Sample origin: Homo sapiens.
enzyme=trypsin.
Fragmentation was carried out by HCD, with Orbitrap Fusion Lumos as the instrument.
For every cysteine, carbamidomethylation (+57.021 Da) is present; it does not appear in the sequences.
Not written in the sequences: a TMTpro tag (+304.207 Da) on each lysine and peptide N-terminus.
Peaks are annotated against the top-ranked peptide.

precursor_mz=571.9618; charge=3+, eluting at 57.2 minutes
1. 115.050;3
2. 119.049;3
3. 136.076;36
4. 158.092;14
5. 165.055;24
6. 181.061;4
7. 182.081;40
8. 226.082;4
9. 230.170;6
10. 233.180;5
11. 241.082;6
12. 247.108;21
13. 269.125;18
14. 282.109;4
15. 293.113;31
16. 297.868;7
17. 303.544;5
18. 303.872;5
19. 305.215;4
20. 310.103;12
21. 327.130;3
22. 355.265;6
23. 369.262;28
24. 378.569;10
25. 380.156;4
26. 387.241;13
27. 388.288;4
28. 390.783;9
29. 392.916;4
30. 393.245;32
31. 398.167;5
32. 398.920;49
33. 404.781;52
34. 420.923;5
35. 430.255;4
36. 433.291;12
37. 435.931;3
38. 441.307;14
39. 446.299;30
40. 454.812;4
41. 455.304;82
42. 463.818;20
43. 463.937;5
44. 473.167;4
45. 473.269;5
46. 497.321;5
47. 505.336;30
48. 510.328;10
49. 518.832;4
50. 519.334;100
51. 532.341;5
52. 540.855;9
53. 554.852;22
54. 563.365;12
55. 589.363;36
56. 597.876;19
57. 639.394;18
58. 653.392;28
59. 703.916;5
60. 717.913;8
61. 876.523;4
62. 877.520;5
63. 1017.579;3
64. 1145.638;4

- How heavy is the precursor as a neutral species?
  (m/z − 1.00728) × 3 = 1712.864 Da.

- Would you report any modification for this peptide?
  Yes, it has phosphorylation on S6.

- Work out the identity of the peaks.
  - y1, 182.081
- b1(2+), 369.262
- b2(2+), 404.781
- b3(2+), 455.304
- b4(2+), 519.334
- b5(2+), 554.852
- y2-18, 293.113
- b3-18(2+), 446.299
- b4-18(2+), 510.328
- b6-98(2+), 589.363
- b7-98(2+), 653.392
- b8-98(2+), 717.913
- Imm-Y, 136.076
- intact tag, 305.215

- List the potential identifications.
  KATQAS(ph)QEY
Assignment confidence: 99%

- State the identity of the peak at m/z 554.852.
  m/z 554.852 is assigned as b5(2+), that is, the first 5 residues (KATQA), charge 2+.